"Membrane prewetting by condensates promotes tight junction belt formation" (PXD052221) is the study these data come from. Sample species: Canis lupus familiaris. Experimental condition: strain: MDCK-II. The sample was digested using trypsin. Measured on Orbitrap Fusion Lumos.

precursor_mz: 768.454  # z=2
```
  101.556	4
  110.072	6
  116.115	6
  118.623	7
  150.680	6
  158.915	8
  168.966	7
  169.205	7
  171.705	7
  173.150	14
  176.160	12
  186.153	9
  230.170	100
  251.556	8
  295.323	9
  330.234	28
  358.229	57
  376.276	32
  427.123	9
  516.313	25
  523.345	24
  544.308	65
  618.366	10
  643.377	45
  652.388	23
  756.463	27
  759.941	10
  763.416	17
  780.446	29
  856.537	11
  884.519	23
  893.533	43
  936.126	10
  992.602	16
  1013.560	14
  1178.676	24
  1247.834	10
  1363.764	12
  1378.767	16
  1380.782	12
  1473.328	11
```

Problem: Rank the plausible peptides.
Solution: (+229.16)-QWVIQEFK(+229.16)
Estimated confidence: 99%

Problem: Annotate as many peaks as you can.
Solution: 376.276 (y1), 523.345 (y2), 652.388 (y3), 780.446 (y4), 893.533 (y5), 992.602 (y6), 1178.676 (y7), 358.229 (b1), 544.308 (b2), 643.377 (b3), 756.463 (b4), 884.519 (b5), 1013.560 (b6), 763.416 (y4-NH3), 330.234 (a1), 516.313 (a2), 759.941 (prec-NH3^2), 230.170 (tag ion)

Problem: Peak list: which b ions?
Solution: b1, b2, b3, b4, b5 and b6.